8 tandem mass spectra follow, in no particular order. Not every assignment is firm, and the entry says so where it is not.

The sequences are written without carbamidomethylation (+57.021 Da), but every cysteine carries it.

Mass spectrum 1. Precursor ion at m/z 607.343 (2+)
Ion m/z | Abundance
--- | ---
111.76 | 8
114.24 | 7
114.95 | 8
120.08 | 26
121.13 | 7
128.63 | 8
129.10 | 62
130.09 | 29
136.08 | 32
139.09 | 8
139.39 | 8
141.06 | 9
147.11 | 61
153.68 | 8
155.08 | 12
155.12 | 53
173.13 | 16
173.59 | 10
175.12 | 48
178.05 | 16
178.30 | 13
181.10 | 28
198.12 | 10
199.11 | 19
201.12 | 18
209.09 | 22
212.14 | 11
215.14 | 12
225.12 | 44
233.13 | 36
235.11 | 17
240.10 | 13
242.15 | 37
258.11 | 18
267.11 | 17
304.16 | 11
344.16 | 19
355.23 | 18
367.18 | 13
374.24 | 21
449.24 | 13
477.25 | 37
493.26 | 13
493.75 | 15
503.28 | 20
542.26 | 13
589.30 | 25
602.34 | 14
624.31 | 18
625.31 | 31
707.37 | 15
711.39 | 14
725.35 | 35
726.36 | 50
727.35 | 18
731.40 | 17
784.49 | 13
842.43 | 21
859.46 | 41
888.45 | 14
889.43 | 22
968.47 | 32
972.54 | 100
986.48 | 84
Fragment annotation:
- y1, 147.11
- y4, 374.24
- y5, 503.28
- y6, 602.34
- y7, 731.40
- y8, 859.46
- y9, 972.54
- b2, 242.15
- b3, 355.23
- b6, 711.39
- b8^2, 449.24
- y1-H2O, 129.10
- y1-NH3, 130.09
- y8-NH3, 842.43
- b2-NH3, 225.12
- internal EGA-H2O, 240.10
- internal EGA, 258.11
Proposed sequence: (+26)-SKLQEVEGAVK
Match confidence: 40%

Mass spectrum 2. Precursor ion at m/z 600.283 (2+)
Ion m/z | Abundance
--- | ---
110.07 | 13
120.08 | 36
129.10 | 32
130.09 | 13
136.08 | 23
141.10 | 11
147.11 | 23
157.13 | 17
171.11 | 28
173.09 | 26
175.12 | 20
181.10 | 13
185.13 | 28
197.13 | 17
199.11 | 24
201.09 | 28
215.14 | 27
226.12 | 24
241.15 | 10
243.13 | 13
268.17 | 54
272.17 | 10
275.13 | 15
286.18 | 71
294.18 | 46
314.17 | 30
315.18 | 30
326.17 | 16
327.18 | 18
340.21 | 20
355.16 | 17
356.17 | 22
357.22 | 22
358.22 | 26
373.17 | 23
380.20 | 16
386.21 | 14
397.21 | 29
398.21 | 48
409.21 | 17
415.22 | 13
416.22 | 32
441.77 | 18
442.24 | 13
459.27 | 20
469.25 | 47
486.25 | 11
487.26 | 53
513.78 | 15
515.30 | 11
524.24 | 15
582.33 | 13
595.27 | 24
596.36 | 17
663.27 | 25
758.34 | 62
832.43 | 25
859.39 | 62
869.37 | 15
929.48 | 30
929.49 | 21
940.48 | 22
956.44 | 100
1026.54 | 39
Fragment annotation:
- y1, 147.11
- y2, 294.18
- y3, 409.21
- y4, 524.24
- y5, 595.27
- y6, 758.34
- y7, 859.39
- y8, 956.44
- b5, 442.24
- y1-H2O, 129.10
- y1-NH3, 130.09
- b3-H2O, 226.12
- internal PTYADD, 663.27
- imm(F), 120.08
- imm(Y), 136.08
Proposed sequence: SGVPTYADDFK
Match confidence: 99%
Modifications: none; Theoretical neutral mass: 1198.5506 Da; Backbone bonds with an ion: 8 of 10; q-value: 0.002; From protein: Immunoglobulin heavy variable V9-3 (Ighv9-3, A0A0B4J1J5); Organism: Mus musculus; Stretches of unproven order: S1-V3

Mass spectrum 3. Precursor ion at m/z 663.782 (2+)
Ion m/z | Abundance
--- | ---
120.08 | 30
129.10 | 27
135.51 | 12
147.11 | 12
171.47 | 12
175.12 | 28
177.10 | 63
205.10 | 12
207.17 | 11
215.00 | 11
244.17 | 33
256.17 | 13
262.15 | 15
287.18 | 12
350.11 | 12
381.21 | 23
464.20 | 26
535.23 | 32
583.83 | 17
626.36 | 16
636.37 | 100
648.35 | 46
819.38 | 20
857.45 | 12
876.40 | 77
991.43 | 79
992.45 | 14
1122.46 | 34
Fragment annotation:
- y1, 175.12
- y3, 464.20
- y4, 535.23
- y6, 819.38
- y7, 876.40
- y8, 991.43
- y9, 1122.46
- b2, 205.10
- a2, 177.10
- imm(F), 120.08
Proposed sequence: GFMDGK(fo)QACER
Match confidence: 90%
Modifications: formylation on K6; Theoretical neutral mass: 1325.5493 Da; Backbone bonds with an ion: 7 of 10; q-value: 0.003; Stretches of unproven order: G1-F2, K6-Q7, C9-E10

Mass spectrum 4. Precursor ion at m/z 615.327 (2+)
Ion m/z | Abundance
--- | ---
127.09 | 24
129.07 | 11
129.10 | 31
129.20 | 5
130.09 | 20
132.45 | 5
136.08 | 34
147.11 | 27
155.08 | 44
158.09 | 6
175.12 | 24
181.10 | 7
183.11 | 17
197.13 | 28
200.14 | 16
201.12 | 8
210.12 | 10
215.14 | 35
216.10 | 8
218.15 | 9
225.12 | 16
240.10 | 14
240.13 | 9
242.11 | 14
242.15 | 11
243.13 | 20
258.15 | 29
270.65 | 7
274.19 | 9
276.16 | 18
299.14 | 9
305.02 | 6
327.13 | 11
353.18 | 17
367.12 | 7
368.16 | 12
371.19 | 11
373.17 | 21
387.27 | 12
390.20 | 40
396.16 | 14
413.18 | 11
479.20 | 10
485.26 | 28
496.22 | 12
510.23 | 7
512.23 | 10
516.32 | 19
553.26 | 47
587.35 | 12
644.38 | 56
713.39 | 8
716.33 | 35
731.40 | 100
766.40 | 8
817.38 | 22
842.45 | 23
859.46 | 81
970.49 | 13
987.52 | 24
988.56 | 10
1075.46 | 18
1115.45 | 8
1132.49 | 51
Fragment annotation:
- y1, 175.12
- y2, 274.19
- y3, 387.27
- y4, 516.32
- y5, 587.35
- y6, 644.38
- y7, 731.40
- y8, 859.46
- y9, 987.52
- b2, 243.13
- b3, 371.19
- y1-NH3, 158.09
- y7-H2O, 713.39
- y8-NH3, 842.45
- y9-NH3, 970.49
- y9-H2O^2, 485.26
- b2-H2O, 225.12
- b3-H2O, 353.18
- a2, 215.14
- internal SGA, 216.10
Proposed sequence: ELQQSGAELVR
Match confidence: 99%
Modifications: none; Theoretical neutral mass: 1228.6412 Da; Backbone bonds with an ion: 9 of 10; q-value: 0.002; From protein: Immunoglobulin heavy variable 1-49 (Ighv1-49, A0A0A6YWX2); Organism: Mus musculus; Stretches of unproven order: E1-L2

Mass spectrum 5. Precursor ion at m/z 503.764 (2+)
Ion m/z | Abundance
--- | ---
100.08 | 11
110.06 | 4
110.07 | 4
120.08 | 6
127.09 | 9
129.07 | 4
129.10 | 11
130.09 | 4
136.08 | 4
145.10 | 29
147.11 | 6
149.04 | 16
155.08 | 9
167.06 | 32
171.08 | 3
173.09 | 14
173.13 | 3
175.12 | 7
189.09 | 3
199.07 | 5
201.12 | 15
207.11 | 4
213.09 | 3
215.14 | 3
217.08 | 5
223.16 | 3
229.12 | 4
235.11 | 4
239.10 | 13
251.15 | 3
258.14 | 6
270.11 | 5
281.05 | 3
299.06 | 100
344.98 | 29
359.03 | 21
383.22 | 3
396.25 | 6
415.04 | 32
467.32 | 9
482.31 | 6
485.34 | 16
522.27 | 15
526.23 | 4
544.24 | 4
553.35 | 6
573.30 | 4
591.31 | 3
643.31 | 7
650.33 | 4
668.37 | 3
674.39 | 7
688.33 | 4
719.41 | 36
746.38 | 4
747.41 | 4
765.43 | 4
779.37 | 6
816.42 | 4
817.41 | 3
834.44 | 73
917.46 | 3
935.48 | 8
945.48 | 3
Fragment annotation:
- y1, 147.11
- y2, 258.14
- y5, 591.31
- y6, 719.41
- y7, 834.44
- y8, 935.48
- b2, 173.09
- y1-H2O, 129.10
- y1-NH3, 130.09
- y5-H2O, 573.30
- y7-H2O, 816.42
- y7-NH3, 817.41
- b2-H2O, 155.08
- b3-H2O, 270.11
- a2, 145.10
- imm(F), 120.08
Proposed sequence: ATDKSFVE(-h2o)K
Match confidence: 65%
Not ruled out: ATDKS(-h2o)FVEK 20%

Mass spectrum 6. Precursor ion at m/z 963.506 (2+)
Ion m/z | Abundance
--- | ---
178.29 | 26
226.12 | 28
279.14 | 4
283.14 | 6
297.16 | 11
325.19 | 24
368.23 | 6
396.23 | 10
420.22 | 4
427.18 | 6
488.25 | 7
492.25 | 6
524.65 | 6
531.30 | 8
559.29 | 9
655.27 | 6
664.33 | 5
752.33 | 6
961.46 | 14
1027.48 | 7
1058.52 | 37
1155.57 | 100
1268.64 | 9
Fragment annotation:
- y5, 664.33
- y8, 961.46
- y9, 1058.52
- y10, 1155.57
- y11, 1268.64
- b3, 297.16
- b4, 396.23
- b5, 559.29
- b3-H2O, 279.14
- a4, 368.23
- a5, 531.30
- internal PQ, 226.12
- internal PQV, 325.19
- internal PAEE, 427.18
- internal PQVY, 488.25
- internal PPPAE, 492.25
- internal PPAEEM, 655.27
Proposed sequence: APQVYVLPPPAEEMTK(fo)K
Match confidence: 85%
Modifications: formylation on K16; Theoretical neutral mass: 1924.9968 Da; Backbone bonds with an ion: 8 of 16; Stretches of unproven order: A1-Q3, P10-E12, E13-K17

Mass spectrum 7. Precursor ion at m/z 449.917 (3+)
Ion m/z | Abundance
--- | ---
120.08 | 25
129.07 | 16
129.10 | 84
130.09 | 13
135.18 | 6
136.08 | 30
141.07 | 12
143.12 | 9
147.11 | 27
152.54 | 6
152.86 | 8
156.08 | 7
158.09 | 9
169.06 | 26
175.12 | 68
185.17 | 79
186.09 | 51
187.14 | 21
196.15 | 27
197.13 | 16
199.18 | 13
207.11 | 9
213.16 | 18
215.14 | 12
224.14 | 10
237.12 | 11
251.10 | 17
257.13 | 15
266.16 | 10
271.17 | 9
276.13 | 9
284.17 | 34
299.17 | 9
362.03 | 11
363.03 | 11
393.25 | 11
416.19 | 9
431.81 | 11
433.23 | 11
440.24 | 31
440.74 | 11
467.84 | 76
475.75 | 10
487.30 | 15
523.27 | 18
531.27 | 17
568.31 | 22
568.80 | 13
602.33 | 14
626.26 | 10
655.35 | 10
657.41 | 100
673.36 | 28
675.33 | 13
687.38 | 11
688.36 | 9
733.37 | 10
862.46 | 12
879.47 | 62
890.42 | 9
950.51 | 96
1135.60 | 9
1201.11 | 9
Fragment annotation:
- y1, 147.11
- y2, 284.17
- y3^2, 207.11
- y7, 879.47
- y7^2, 440.24
- y8, 950.51
- y8^2, 475.75
- y10, 1135.60
- y10^2, 568.31
- b2, 213.16
- y1-H2O, 129.10
- y1-NH3, 130.09
- y2-H2O, 266.16
- y6-H2O, 733.37
- y7-NH3, 862.46
- y9-NH3^2, 531.27
- a2, 185.17
- internal GQA, 257.13
- internal LGQ, 299.17
Proposed sequence: VLGQAKQE(-h2o)VEHK
Match confidence: 45%
Not ruled out: VLGQAKQEVE(-h2o)HK 40%

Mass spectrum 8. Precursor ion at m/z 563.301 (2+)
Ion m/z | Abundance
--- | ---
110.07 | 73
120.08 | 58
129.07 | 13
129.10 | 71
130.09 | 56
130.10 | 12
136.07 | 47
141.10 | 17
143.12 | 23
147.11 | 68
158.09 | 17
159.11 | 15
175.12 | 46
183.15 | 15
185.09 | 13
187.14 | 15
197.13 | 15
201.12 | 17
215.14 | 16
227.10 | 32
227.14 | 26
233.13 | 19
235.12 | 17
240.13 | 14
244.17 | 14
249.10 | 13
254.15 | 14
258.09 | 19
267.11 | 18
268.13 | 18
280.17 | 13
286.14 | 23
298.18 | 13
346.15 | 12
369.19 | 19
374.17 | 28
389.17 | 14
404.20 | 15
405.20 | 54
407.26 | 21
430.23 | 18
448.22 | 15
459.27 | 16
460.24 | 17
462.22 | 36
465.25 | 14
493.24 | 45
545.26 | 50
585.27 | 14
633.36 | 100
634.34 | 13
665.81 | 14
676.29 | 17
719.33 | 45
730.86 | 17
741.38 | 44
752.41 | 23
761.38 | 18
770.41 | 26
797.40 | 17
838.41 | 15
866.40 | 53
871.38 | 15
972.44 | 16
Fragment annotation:
- y1, 147.11
- y3, 407.26
- y5, 633.36
- y6, 770.41
- b2, 227.14
- b4, 493.24
- b6, 719.33
- b7, 866.40
- y1-H2O, 129.10
- y1-NH3, 130.09
- y6-H2O, 752.41
- a4, 465.25
- a7, 838.41
- internal PEF, 374.17
- imm(H), 110.07
- imm(F), 120.08
Proposed sequence: (fo)-VVEHPEFLK
Match confidence: 85%
Modifications: formylation on the N-terminus; Theoretical neutral mass: 1124.5866 Da; Backbone bonds with an ion: 6 of 8; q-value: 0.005; Stretches of unproven order: V1-V2, P5-E6

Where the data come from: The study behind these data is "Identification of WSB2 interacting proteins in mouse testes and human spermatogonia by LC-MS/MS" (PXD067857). The study covers Homo sapiens and Mus musculus. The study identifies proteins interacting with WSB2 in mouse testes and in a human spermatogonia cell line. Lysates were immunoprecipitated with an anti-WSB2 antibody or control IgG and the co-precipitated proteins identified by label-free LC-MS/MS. Conditions of this sample: material: testis lysate; treatment: control IgG pull-down. Proteolysis: trypsin. The mass spectrometer used for acquisition was Orbitrap Fusion Lumos. Multiply charged fragments may be listed at their singly charged m/z, since the data were charge-deconvoluted.